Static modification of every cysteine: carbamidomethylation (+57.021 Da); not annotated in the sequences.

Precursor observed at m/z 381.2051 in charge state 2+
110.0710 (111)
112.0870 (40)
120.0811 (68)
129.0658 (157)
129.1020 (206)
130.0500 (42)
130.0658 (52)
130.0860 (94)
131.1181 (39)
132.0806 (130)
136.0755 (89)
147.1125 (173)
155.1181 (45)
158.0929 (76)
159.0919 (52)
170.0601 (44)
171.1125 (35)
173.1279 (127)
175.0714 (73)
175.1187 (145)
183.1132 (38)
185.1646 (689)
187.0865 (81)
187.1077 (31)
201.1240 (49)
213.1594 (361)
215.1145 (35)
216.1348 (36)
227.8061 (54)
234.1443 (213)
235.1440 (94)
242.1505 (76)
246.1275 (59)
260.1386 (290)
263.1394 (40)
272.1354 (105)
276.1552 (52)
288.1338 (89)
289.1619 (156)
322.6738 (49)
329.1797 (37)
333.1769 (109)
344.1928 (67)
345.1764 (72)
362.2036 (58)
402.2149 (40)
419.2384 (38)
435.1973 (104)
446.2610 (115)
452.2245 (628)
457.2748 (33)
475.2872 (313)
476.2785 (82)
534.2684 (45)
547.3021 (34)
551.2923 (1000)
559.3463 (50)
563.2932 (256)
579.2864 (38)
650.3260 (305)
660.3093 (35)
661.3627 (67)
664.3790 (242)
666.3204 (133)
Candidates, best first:
1. DSLLGEK (confidence 0.90)
Mods: none
Chemical formula: C32H56N8O13
Precursor error: -1.4 ppm
Explained intensity: 11%
Bond coverage: 5 of 6
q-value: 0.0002
Observed mass: 760.396 Da
Residues the ladder does not order: D1-S2
Annotated peaks: y1-18 129.1020, y1 147.1125, y4 446.2610, y3 333.1769, y1-17 130.0860, a2 175.0714, y2 276.1552, y5 559.3463

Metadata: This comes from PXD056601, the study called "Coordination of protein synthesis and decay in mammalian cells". The sample was sourced from Mus musculus. Peptides were generated by digestion with trypsin. Tandem mass spectra were obtained on Orbitrap Exploris 480 by means of HCD fragmentation.